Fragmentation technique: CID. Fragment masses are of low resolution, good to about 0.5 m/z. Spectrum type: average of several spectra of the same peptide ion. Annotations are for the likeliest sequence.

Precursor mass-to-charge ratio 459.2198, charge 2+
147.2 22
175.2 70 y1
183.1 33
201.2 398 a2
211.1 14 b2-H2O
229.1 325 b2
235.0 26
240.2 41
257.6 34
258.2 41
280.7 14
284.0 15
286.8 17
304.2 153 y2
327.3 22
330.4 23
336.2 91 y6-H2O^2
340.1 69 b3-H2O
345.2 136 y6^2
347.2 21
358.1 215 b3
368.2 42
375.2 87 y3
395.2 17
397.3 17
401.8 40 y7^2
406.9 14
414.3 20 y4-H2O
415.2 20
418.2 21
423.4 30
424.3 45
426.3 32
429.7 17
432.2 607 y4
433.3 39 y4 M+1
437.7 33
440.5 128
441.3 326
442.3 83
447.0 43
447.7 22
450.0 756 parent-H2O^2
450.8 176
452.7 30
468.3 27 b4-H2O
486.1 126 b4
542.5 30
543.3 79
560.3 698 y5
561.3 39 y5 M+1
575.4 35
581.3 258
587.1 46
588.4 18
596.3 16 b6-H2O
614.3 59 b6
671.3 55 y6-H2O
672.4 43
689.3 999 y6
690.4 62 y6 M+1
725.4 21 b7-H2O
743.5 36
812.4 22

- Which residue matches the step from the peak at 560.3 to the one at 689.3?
  Difference 129.0, in line with glutamate (E) (residue mass 129.0).

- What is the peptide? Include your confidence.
  DLEQGAER (confidence 0.99)

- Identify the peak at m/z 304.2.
  m/z 304.2 corresponds to y2, i.e. the last 2 residues (ER), charge 1+.

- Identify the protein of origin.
  Vacuolar protein sorting-associated protein 74 (vps74, O14205), residues 47 to 54.